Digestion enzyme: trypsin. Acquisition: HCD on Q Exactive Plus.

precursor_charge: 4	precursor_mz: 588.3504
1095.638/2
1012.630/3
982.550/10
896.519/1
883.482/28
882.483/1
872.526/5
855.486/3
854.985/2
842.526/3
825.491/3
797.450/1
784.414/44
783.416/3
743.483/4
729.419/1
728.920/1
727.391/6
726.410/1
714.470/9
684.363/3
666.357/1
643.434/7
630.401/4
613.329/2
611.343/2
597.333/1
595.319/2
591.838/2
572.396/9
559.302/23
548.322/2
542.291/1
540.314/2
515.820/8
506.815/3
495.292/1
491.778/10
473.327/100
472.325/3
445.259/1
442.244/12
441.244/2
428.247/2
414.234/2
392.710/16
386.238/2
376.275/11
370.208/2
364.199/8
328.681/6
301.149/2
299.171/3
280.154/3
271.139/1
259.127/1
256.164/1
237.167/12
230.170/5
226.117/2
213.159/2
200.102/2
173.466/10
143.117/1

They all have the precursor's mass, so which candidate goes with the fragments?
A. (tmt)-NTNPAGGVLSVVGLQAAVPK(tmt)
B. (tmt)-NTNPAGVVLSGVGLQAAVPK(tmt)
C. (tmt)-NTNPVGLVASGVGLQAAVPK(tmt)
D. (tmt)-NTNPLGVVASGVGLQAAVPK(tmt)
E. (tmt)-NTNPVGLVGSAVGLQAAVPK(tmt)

Chosen: B ((tmt)-NTNPAGVVLSGVGLQAAVPK(tmt)).

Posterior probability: 0.99
What each peak is: y1 376.275, y2 473.327, y2^2 237.167, y3 572.396, y4 643.434, y5 714.470, y6 842.526, y8 1012.630, y8^2 506.815, b2 445.259, b3 559.302, b5 727.391, b6 784.414, b7 883.482, b8 982.550, b9 1095.638, a7 855.486, internal QA 200.102, internal VL 213.159, internal PAG 226.117, internal GVV 256.164, internal QAA 271.139, internal GLQ 299.171, internal SGVG 301.149, internal GLQA 370.208, intact tag 230.170